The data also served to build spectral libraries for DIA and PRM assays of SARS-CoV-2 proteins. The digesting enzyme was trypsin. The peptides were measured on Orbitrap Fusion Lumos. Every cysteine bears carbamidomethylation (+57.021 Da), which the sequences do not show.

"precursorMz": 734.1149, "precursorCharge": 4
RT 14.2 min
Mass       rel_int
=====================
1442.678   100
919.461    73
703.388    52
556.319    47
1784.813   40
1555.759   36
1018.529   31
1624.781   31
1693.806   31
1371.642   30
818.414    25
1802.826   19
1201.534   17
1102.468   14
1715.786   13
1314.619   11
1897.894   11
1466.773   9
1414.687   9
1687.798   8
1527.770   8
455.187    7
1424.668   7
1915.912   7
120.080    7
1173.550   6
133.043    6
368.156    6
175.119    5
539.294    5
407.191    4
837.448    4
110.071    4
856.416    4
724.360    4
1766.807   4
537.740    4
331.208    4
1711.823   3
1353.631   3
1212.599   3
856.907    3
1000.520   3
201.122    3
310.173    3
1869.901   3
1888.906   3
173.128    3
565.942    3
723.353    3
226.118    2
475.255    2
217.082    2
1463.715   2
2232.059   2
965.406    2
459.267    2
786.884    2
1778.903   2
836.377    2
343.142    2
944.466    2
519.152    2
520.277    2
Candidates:
* TEHSPFHEHVLGALCSLVTDFPQGVR (99%)
Calculated monoisotopic mass: 2932.4290 Da | Error: +0.5 ppm | Explained intensity: 81% | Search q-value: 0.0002 | Precursor neutral mass: 2932.430 Da
Peaks accounted for: 110.071 = immonium H; 120.080 = immonium F; 133.043 = immonium C(cam); 173.128 = internal SL-CO; 175.119 = y1; 201.122 = internal SL; 217.082 = internal TD; 226.118 = internal PQ; 331.208 = y3; 368.156 = b3; 455.187 = b4; 459.267 = y4; 539.294 = y5-NH3; 556.319 = y5; 703.388 = y6; 818.414 = y7; 919.461 = y8; 965.406 = b8; 1000.520 = y9-H2O; 1018.529 = y9; 1102.468 = b9; 1201.534 = b10; 1314.619 = b11; 1353.631 = b12-H2O; 1371.642 = b12; 1414.687 = a13; 1424.668 = b13-H2O; 1442.678 = b13; 1527.770 = a14; 1555.759 = b14; 1687.798 = a15; 1715.786 = b15; 1784.813 = b16-H2O; 1802.826 = b16; 1897.894 = b17-H2O; 1915.912 = b17